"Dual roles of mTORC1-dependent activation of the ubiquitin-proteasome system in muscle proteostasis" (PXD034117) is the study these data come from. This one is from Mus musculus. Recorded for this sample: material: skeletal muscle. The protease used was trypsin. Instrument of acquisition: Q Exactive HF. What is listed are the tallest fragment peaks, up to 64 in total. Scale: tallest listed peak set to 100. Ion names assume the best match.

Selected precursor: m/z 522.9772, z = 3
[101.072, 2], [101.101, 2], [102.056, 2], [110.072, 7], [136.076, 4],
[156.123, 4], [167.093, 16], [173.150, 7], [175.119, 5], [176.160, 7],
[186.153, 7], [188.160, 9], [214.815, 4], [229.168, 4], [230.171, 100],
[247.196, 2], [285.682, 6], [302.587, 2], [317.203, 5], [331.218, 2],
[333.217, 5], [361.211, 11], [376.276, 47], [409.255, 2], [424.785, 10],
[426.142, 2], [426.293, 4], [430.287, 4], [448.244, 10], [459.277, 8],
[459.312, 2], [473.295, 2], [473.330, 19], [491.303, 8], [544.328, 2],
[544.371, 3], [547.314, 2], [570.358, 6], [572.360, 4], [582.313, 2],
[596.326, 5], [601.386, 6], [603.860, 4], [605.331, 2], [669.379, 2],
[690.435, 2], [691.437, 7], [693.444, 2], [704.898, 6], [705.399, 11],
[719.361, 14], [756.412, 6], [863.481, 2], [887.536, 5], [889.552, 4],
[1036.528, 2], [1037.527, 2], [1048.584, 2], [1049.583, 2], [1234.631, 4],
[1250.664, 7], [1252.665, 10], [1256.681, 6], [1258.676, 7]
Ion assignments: 376.276 (y1), 491.303 (y2), 424.785 (y3++), 603.860 (y7++), 361.211 (b1), 448.244 (b2), 547.314 (b3), 719.361 (b5), 596.326 (b7++), 473.295 (y2-H2O), 333.217 (a1), 230.171 (intact tag)
Interpretation: [TMT6plex]-MSVGDK[TMT6plex]DK[TMT6plex] [firm, 99%]
Modified residues: a TMT 6/10/11-plex tag on the N-terminus, a TMT 6/10/11-plex tag on K6 and a TMT 6/10/11-plex tag on K8 | Calculated mass: 1565.9056 Da | Matched intensity: 47% | Bonds covered: 6 of 7 | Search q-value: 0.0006 | Source protein: Quinone oxidoreductase (Cryz, P47199) | Location: 211-218 | Organism: Mus musculus | Precursor neutral mass: 1565.910 Da | Order not shown by the fragments: G4-D5